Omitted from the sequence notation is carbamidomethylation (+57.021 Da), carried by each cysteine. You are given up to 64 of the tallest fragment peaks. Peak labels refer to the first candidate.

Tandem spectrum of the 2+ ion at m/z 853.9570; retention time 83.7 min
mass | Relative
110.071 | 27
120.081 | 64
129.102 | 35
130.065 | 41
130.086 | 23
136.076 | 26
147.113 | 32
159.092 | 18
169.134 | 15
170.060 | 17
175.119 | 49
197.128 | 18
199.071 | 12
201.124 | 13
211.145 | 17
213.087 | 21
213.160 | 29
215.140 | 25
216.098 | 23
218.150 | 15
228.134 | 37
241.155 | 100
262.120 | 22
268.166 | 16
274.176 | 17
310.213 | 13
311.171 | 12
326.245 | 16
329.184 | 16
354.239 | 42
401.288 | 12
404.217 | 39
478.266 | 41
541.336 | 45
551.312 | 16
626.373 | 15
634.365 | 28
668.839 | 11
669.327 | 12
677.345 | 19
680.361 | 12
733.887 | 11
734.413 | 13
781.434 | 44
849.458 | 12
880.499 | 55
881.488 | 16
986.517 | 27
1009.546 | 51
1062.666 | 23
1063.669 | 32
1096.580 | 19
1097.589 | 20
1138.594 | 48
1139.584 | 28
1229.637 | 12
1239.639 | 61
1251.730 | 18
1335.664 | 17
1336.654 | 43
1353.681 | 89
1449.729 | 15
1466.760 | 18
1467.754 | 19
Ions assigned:
147.113: y_1
218.150: y_2
478.266: y_4
634.365: y_5
781.434: y_6
880.499: y_7
1009.546: y_8
1138.594: y_9
1239.639: y_10
1353.681: y_11
677.345: y_11^2
1466.760: y_12
733.887: y_12^2
241.155: b_2
354.239: b_3
129.102: y_1-18
130.086: y_1-17
201.124: y_2-17
1335.664: y_11-18
1336.654: y_11-17
1449.729: y_12-17
551.312: b_5-18
680.361: b_6-18
213.160: a_2
326.245: a_3
216.098: internal-NT
228.134: internal-IN
311.171: internal-INT-18
329.184: internal-INT
120.081: imm(F)
136.076: imm(Y)
1467.754: y_12 13C
First choice: [+27.9949]-LVINTEEVFRPYAK - high, 90%
PTMs: formylation on the N-terminus
Molecular formula: C79H123N19O23
Calculated mass: 1705.9039 Da
Error: -2.6 ppm
Share of listed intensity explained: 61%
Backbone bonds with an ion: 11 of 13
Neutral mass: 1705.899 Da

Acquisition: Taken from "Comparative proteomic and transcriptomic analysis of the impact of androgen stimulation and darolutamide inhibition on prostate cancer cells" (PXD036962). The sample analysed here came from Homo sapiens. The sample: strain: VCaP; material: prostate cancer cell line. The protease here was trypsin. Fragmentation was carried out by HCD, with Q Exactive Plus as the instrument.